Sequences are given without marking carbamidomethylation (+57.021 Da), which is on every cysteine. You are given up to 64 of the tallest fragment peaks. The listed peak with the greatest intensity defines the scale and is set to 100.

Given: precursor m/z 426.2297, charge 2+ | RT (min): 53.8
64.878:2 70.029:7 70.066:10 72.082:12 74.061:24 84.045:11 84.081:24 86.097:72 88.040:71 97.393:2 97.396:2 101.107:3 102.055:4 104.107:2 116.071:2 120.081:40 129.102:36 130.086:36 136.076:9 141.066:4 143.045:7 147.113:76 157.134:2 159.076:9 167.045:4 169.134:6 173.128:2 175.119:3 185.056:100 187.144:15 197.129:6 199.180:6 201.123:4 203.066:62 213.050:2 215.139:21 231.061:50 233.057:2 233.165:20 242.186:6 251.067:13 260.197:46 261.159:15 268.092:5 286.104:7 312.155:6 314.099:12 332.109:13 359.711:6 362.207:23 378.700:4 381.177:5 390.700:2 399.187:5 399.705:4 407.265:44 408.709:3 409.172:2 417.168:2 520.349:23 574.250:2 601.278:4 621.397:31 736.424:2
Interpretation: DDTLFLK
Confidence: confident
PTMs: none
Theoretical neutral mass: 850.4436 Da
Bonds covered: 6 of 6
Precursor neutral mass: 850.445 Da
Order not shown by the fragments: none
Ion assignments: {"147.113": "y1", "260.197": "y2", "407.265": "y3", "520.349": "y4", "621.397": "y5", "736.424": "y6", "231.061": "b2", "332.109": "b3", "129.102": "y1-H2O", "130.086": "y1-NH3", "242.186": "y2-H2O", "359.711": "y6-H2O^2", "213.050": "b2-H2O", "314.099": "b3-H2O", "574.250": "b5-H2O", "88.040": "a1", "203.066": "a2", "187.144": "TL-CO internal", "197.129": "TL-H2O internal", "215.139": "TL internal", "233.165": "LF-CO internal", "261.159": "LF internal", "362.207": "TLF internal", "74.061": "Imm-T", "84.081": "Imm-K-NH3", "86.097": "Imm-L/I", "101.107": "Imm-K", "120.081": "Imm-F"}

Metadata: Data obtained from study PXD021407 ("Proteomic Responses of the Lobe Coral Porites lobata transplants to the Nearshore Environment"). The sample is from Porites lobata. Sample conditions: material: coral fragment; extract: host S9 post-mitochondrial protein fraction, tryptic digest. The protease here was trypsin. Acquisition details: instrument Q Exactive, fragmentation HCD.